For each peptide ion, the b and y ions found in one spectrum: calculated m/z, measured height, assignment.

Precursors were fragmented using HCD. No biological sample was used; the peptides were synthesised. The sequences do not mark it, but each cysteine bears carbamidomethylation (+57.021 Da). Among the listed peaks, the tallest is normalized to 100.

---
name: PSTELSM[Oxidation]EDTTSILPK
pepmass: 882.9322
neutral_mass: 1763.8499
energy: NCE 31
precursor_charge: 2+
productMz: [147.113, 185.092, 244.166, 286.140, 357.250, 415.182, 470.334, 528.266, 557.366, 615.298, 619.303, 658.413, 759.461, 762.334, 874.488, 891.376, 1003.531, 1006.403, 1107.451, 1150.566, 1237.598, 1295.531, 1350.682, 1479.725, 1521.699]
h: [11, 10, 100, 8, 26, 36, 3, 16, 6, 6, 2, 4, 6, 3, 8, 5, 11, 6, 4, 7, 23, 3, 7, 3, 1]
ann: ["y1", "b2", "y2", "b3", "y3", "b4", "y4", "b5", "y5", "b6", "y11++", "y6", "y7", "b7", "y8", "b8", "y9", "b9", "b10", "y10", "y11", "b12", "y12", "y13", "b14"]

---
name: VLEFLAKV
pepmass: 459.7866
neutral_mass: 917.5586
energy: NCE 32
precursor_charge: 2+
productMz: [118.086, 213.160, 246.181, 317.218, 342.202, 430.302, 489.271, 577.371, 706.413, 801.487, 819.497]
h: [25, 88, 80, 66, 14, 35, 7, 55, 100, 7, 53]
ann: ["y1", "b2", "y2", "y3", "b3", "y4", "b4", "y5", "y6", "b7", "y7"]

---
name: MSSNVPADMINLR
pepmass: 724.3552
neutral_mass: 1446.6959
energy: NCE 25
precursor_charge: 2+
productMz: [219.080, 402.246, 420.155, 465.247, 514.781, 519.223, 646.370, 761.397, 832.435, 929.487, 1028.556, 1142.599, 1229.631]
h: [2, 1, 6, 5, 2, 23, 3, 1, 3, 100, 3, 2, 2]
ann: ["b2", "y3", "b4", "y8++", "y9++", "b5", "y5", "y6", "y7", "y8", "y9", "y10", "y11"]

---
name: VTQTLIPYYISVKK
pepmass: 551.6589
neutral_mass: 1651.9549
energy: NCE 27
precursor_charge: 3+
productMz: [147.113, 201.123, 275.208, 329.182, 369.231, 374.276, 430.230, 461.308, 499.289, 543.314, 555.832, 574.392, 612.374, 656.398, 662.897, 726.927, 737.456, 777.451, 900.519, 916.514, 997.572, 1110.656, 1223.740, 1324.787]
h: [4, 26, 3, 1, 4, 1, 5, 11, 76, 9, 16, 15, 5, 6, 21, 20, 20, 17, 10, 2, 100, 11, 4, 2]
ann: ["y1", "b2", "y2", "b3", "y6++", "y3", "b4", "y4", "y8++", "b5", "y9++", "y5", "y10++", "b6", "y11++", "y12++", "y6", "y13++", "y7", "b8", "y8", "y9", "y10", "y11"]

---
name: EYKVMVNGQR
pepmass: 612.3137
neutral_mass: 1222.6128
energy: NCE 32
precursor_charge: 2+
productMz: [175.119, 293.113, 303.178, 360.199, 421.208, 466.261, 474.242, 520.277, 547.792, 573.310, 651.317, 704.351, 803.419, 931.514]
h: [7, 3, 1, 6, 4, 25, 20, 12, 6, 32, 3, 100, 77, 16]
ann: ["y1", "b2", "y2", "y3", "b3", "y8++", "y4", "b4", "y9++", "y5", "b5", "y6", "y7", "y8"]

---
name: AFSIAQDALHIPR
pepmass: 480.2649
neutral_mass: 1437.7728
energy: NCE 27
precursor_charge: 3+
productMz: [175.119, 219.113, 261.661, 272.172, 306.145, 353.722, 385.256, 411.235, 475.264, 510.783, 522.315, 567.325, 610.841, 635.399, 684.375, 706.436, 821.463, 949.521, 1020.559]
h: [2, 26, 4, 29, 9, 3, 13, 4, 12, 83, 17, 26, 100, 8, 4, 9, 16, 13, 13]
ann: ["y1", "b2", "y4++", "y2", "b3", "y6++", "y3", "y7++", "y8++", "y9++", "y4", "y10++", "y11++", "y5", "y12++", "y6", "y7", "y8", "y9"]

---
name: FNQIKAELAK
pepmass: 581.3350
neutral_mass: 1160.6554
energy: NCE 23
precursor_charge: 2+
productMz: [147.113, 218.150, 262.119, 331.234, 390.177, 450.779, 460.277, 503.261, 507.801, 531.314, 659.409, 772.493, 831.436, 900.551, 944.520, 1015.557]
h: [56, 40, 62, 39, 81, 74, 11, 37, 100, 48, 79, 86, 32, 58, 33, 75]
ann: ["y1", "y2", "b2", "y3", "b3", "y8++", "y4", "b4", "y9++", "y5", "y6", "y7", "b7", "y8", "b8", "b9"]

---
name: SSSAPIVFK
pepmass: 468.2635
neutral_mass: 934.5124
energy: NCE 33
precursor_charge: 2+
productMz: [147.113, 175.071, 262.103, 294.181, 302.197, 333.140, 337.715, 393.250, 506.334, 603.386, 674.424, 761.456, 848.488]
h: [23, 40, 5, 50, 53, 1, 2, 48, 12, 100, 24, 48, 6]
ann: ["y1", "b2", "b3", "y2", "y5++", "b4", "y6++", "y3", "y4", "y5", "y6", "y7", "y8"]

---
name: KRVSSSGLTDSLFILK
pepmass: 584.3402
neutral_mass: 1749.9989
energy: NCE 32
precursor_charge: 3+
productMz: [147.113, 187.144, 260.197, 285.203, 351.698, 373.281, 384.272, 408.240, 458.764, 468.774, 516.278, 520.349, 559.794, 616.336, 633.433, 645.368, 684.374, 689.870, 702.389, 720.465, 815.473, 835.492, 936.540, 1031.548, 1106.646, 1118.580]
h: [60, 9, 53, 4, 13, 27, 3, 33, 13, 7, 22, 35, 8, 18, 24, 18, 7, 20, 98, 44, 57, 85, 100, 4, 6, 5]
ann: ["y1", "y3++", "y2", "b2", "b7++", "y3", "b3", "b8++", "b9++", "y8++", "b10++", "y4", "b11++", "b12++", "y5", "b6", "y13++", "b13++", "b7", "y6", "b8", "y7", "y8", "b10", "y10", "b11"]

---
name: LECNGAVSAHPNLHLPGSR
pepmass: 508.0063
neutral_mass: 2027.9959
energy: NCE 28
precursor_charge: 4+
productMz: [175.119, 208.616, 243.134, 265.158, 319.172, 333.688, 376.540, 416.225, 429.230, 462.253, 495.778, 500.905, 504.939, 529.309, 538.600, 542.953, 564.307, 574.229, 596.297, 599.826, 625.783, 639.311, 643.342, 645.266, 666.368, 682.325, 692.876, 728.394, 744.334, 750.854, 756.905, 779.452, 813.927, 893.495, 990.548, 1127.607]
h: [3, 18, 44, 3, 5, 4, 1, 100, 8, 9, 42, 11, 15, 14, 3, 9, 16, 2, 44, 11, 1, 9, 69, 3, 6, 7, 54, 13, 1, 12, 49, 2, 21, 2, 23, 1]
ann: ["y1", "y4++", "b2", "y5++", "y3", "y6++", "y10+++", "y4", "y12+++", "y13+++", "y9++", "b14+++", "y15+++", "y5", "b15+++", "y16+++", "y10++", "b5", "y17+++", "y11++", "b12++", "y18+++", "y12++", "b6", "y6", "b13++", "y13++", "y14++", "b7", "b14++", "y15++", "y7", "y16++", "y8", "y9", "y10"]

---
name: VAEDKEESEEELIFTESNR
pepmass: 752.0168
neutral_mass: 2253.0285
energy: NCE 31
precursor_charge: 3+
productMz: [171.113, 175.119, 289.162, 300.155, 376.194, 415.182, 505.237, 509.222, 573.743, 606.284, 638.265, 672.320, 694.807, 727.344, 753.353, 801.362, 866.437, 888.395, 979.521, 1017.437, 1146.480, 1275.522, 1388.606, 1453.681]
h: [12, 8, 3, 2, 12, 2, 17, 2, 14, 48, 24, 6, 5, 3, 100, 9, 44, 3, 9, 9, 8, 23, 11, 3]
ann: ["b2", "y1", "y2", "b3", "y3", "b4", "y4", "b9++", "b10++", "y5", "b11++", "b6", "b12++", "y12++", "y6", "b7", "y7", "b8", "y8", "b9", "b10", "b11", "b12", "y12"]

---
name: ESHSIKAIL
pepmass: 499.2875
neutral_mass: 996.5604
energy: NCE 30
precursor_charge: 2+
productMz: [132.102, 245.186, 354.141, 377.198, 391.250, 433.740, 434.766, 441.173, 444.318, 554.257, 557.402, 644.434, 682.352, 753.389, 866.473]
h: [31, 33, 19, 30, 100, 66, 31, 15, 15, 20, 9, 31, 24, 59, 20]
ann: ["y1", "y2", "b3", "b7++", "y7++", "b8++", "y8++", "b4", "y4", "b5", "y5", "y6", "b6", "b7", "b8"]

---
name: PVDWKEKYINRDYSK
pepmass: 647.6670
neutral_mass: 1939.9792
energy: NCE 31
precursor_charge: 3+
productMz: [147.113, 197.128, 199.108, 234.145, 312.155, 397.208, 498.235, 523.769, 529.767, 593.814, 626.330, 658.336, 722.383, 772.896, 782.379, 815.423, 854.428, 872.936, 895.463, 897.944, 922.471, 1058.526, 1186.621, 1315.664]
h: [18, 31, 2, 10, 31, 20, 5, 3, 5, 10, 5, 16, 23, 15, 15, 43, 7, 100, 13, 7, 41, 15, 8, 7]
ann: ["y1", "b2", "y3++", "y2", "b3", "y3", "b4", "b8++", "y8++", "y9++", "b5", "y10++", "y11++", "b12++", "y6", "y12++", "b13++", "y13++", "y7", "b14++", "y14++", "y8", "y9", "y10"]